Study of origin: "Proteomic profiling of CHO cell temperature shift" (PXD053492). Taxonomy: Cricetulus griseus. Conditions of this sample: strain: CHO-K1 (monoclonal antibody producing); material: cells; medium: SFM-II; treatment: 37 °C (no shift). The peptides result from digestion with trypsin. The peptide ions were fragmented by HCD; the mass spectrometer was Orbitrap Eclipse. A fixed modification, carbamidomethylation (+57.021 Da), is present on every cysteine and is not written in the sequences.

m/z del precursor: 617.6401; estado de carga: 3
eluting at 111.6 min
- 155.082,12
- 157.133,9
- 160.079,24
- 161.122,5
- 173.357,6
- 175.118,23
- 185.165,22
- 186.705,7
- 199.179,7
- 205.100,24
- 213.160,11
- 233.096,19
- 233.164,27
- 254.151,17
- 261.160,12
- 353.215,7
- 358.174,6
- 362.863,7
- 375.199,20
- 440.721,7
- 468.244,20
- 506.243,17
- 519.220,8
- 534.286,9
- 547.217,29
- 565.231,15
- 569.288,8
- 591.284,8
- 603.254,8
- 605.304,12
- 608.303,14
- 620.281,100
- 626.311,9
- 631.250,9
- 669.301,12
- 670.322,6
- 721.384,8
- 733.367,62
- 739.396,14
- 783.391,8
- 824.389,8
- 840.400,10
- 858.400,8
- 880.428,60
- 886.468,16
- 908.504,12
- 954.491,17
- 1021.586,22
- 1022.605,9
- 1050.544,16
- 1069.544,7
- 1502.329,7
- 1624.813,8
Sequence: MTPGVVDTGLFINMAER
Match confidence: almost certain, 99%
Also possible: -
Mass error: -4.4 ppm
Cleavages seen: 9 of 16
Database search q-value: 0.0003
Precursor neutral mass: 1849.898 Da
Ion assignments:
620.281 → y5
733.367 → y6
880.428 → y7
233.164 → int(LF-CO)
205.100 → a2
175.118 → y1
468.244 → int(PGVVD)
375.199 → y3
233.096 → b2
254.151 → int(PGV)
506.243 → y4
1050.544 → y9
155.082 → int(PG)
261.160 → int(LF)
840.400 → b9-H2O
603.254 → y5-NH3
858.400 → b9
440.721 → y7++
358.174 → y3-NH3